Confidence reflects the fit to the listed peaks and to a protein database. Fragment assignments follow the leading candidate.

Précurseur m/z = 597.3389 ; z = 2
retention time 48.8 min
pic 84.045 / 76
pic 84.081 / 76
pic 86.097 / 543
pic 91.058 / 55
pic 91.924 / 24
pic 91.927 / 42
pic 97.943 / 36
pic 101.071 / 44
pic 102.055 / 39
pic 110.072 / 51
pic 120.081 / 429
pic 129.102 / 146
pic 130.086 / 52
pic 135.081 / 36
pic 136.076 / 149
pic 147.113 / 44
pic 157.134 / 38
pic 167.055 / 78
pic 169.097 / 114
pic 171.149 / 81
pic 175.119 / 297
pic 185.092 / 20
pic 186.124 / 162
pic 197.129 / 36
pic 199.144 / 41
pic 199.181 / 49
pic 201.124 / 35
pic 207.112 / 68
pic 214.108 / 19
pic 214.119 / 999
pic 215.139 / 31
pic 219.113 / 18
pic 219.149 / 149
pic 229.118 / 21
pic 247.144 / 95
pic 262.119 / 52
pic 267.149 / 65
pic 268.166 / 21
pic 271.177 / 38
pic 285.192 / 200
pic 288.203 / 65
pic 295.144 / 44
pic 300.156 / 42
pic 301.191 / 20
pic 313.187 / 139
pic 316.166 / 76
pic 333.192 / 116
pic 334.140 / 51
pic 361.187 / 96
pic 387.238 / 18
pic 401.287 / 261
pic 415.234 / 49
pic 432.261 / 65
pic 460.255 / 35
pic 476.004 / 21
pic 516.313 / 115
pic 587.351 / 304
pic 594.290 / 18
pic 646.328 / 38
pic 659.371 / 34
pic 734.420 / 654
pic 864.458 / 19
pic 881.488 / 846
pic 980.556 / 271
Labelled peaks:
86.097 → imm(L/I)
120.081 → imm(F)
171.149 → int. VV-CO
175.119 → y1
186.124 → a3
199.144 → int. VV
201.124 → int. DL-CO
214.119 → b3
219.113 → int. FA
219.149 → int. VF-CO
229.118 → int. DL
247.144 → int. VF
267.149 → int. FF-CO
271.177 → y2-NH3
285.192 → a4
288.203 → y2
295.144 → int. FF
300.156 → int. ADL
313.187 → b4
334.140 → int. FAD
401.287 → y3
432.261 → a5
460.255 → b5
516.313 → y4
587.351 → y5
734.420 → y6
864.458 → y7-NH3
881.488 → y7
980.556 → y8
First choice: GGVVFFADLIR
ID confidence: 99%
Modified residues: none | Elemental formula: C57H88N14O14 | Theoretical neutral mass: 1192.6604 Da | Backbone bonds with an ion: 8 of 10 | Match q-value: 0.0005 | Protein's organism: Acetivibrio thermocellus | Precursor neutral mass: 1192.663 Da | Stretches of unproven order: G1-V3

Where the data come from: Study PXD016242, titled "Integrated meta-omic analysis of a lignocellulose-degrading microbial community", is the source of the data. Experimental condition: organism: SEM1b microbial consortium (Ruminiclostridium thermocellum, Coprothermobacter proteolyticus, Methanothermobacter thermautotrophicus and others); material: cells from culture; medium: spruce cellulose medium; time: 13 h. Digestion of the proteins employed trypsin. Spectra from Q Exactive, fragmentation method HCD.